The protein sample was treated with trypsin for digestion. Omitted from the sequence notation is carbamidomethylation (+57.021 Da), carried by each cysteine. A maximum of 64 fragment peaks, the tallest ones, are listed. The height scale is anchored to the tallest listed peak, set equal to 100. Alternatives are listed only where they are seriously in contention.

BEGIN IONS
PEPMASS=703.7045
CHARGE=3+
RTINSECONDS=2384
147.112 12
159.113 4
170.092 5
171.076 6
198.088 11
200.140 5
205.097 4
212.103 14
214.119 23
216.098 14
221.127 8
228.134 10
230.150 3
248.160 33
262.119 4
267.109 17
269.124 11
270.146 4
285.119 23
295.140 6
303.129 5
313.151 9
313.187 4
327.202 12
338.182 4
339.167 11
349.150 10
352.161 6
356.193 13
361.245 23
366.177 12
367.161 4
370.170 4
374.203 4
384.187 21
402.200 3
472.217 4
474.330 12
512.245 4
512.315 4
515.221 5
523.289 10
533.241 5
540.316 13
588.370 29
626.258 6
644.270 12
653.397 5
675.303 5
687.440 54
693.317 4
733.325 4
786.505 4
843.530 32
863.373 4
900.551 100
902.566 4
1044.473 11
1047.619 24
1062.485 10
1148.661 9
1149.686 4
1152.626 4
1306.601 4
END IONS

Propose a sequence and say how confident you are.
GGTSVQYGPNTFGGVVNIITK [0.99]

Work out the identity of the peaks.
{"147.112": "y1", "198.088": "b3-H2O", "200.140": "internal VQ-CO", "205.097": "internal FG", "212.103": "internal PN", "214.119": "internal VN", "216.098": "b3", "228.134": "internal VQ", "230.150": "y2-H2O", "248.160": "y2", "262.119": "internal FGG", "269.124": "internal GPN", "285.119": "b4-H2O", "295.140": "internal PNT-H2O", "303.129": "b4", "313.151": "internal PNT", "313.187": "internal VVN", "327.202": "internal VNI", "349.150": "internal QYG", "361.245": "y3", "370.170": "internal GPNT", "374.203": "a5", "384.187": "b5-H2O", "402.200": "b5", "474.330": "y4", "512.245": "b6-H2O", "588.370": "y5", "675.303": "b7-H2O", "687.440": "y6", "693.317": "b7", "786.505": "y7", "843.530": "y8", "900.551": "y9", "1044.473": "b11-H2O", "1047.619": "y10", "1062.485": "b11", "1148.661": "y11"}